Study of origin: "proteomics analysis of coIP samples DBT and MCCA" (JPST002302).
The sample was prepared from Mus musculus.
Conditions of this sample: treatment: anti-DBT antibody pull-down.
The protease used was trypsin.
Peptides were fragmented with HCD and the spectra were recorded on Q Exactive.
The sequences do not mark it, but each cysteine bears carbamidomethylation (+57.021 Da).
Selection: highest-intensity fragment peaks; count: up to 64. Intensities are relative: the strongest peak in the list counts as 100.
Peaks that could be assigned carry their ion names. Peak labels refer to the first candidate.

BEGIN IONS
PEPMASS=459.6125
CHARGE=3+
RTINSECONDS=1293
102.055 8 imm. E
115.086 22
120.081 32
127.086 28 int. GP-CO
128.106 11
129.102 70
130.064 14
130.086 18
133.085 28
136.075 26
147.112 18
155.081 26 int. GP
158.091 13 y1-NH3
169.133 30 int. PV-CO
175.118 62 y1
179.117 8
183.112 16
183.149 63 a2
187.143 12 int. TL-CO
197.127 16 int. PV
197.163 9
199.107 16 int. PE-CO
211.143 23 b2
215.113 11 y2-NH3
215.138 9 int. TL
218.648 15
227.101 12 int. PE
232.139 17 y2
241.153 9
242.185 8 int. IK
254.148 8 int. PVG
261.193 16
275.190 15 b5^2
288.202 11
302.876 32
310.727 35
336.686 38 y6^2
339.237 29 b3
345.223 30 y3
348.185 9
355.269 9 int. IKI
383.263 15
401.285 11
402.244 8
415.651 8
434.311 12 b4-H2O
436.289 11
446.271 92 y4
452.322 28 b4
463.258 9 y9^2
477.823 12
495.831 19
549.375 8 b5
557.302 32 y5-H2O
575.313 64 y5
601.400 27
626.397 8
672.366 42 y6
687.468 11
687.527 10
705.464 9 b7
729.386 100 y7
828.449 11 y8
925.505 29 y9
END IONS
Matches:
  PIKIPVGPETLGR (confidence 0.99)
Elemental formula: C63H109N17O17
Monoisotopic mass: 1375.8187 Da
Precursor error: -2.2 ppm
Protein match: ATP synthase F(1) complex catalytic subunit beta, mitochondrial (Atp5f1b, P56480)
Protein's organism: Mus musculus
Specificity: one end was not made by the enzyme